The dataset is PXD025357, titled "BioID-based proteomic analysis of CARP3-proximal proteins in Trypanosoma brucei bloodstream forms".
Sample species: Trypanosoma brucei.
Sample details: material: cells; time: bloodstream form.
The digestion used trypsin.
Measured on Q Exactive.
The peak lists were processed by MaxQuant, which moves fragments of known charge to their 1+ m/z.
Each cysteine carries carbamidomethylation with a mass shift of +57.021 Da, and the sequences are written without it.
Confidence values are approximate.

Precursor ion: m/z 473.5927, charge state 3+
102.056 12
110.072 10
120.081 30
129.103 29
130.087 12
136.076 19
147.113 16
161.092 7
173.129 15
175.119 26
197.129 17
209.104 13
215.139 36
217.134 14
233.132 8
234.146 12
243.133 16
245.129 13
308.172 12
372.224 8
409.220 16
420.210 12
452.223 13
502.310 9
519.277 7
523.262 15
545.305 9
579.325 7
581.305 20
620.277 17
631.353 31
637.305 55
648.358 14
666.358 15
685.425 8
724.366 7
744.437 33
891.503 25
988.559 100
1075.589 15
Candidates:
#1 LETSPFIEQAKR - high, 99%
Theoretical neutral mass: 1417.7565 Da
Share of listed intensity explained: 48%
Bond coverage: 8 of 11
Protein: Heat shock protein 83 (Tb10.26.1080, Q389P1)
Measured neutral mass: 1417.756 Da
Residues the ladder does not order: L1-E2, Q9-K11
Assignments:
102.056 12 imm. E
110.072 10 ?
120.081 30 imm. F
129.103 29 ?
130.087 12 ?
136.076 19 ?
147.113 16 ?
161.092 7 ?
173.129 15 ?
175.119 26 y1
197.129 17 ?
209.104 13 ?
215.139 36 a2
217.134 14 internal-PF-CO
233.132 8 ?
234.146 12 ?
243.133 16 b2
245.129 13 internal-PF
308.172 12 ?
372.224 8 ?
409.220 16 ?
420.210 12 ?
452.223 13 ?
502.310 9 y4
519.277 7 ?
523.262 15 ?
545.305 9 ?
579.325 7 ?
581.305 20 ?
620.277 17 ?
631.353 31 y5
637.305 55 ?
648.358 14 ?
666.358 15 ?
685.425 8 ?
724.366 7 ?
744.437 33 y6
891.503 25 y7
988.559 100 y8
1075.589 15 y9